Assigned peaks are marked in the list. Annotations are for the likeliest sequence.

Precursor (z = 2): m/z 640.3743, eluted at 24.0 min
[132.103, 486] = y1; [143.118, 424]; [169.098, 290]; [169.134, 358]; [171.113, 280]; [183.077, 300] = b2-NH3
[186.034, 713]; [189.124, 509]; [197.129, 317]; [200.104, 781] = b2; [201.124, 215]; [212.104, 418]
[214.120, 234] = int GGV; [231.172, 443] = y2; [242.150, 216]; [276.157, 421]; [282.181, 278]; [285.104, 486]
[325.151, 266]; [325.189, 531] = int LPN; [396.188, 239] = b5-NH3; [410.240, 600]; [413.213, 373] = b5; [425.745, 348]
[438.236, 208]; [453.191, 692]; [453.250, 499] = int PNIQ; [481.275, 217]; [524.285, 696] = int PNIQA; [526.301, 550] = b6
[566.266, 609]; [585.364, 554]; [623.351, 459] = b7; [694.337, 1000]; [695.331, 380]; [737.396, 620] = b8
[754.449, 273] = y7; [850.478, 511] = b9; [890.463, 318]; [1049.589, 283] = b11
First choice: AQGGVLPNIQAVL
Conf.: near certain, 99%
Formula: C57H98N16O17 | Monoisotopic mass: 1278.7296 Da | Intensity explained: 42% | Bond coverage: 8 of 12 | Precursor neutral mass: 1278.734 Da | Order not fixed by the main ion series: A1-Q2, G3-V5, Q10-A11

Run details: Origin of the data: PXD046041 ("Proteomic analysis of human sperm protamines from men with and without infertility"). Taxon: Homo sapiens. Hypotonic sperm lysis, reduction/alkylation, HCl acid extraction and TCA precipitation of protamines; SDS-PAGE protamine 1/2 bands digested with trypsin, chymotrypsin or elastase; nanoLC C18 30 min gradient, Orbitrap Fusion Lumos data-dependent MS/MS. The sample: material: sperm; extract: acid-extracted protamines, gel bands of protamine 1 and 2. The proteins were cleaved with chymotrypsin. Instrument = Orbitrap Fusion Lumos.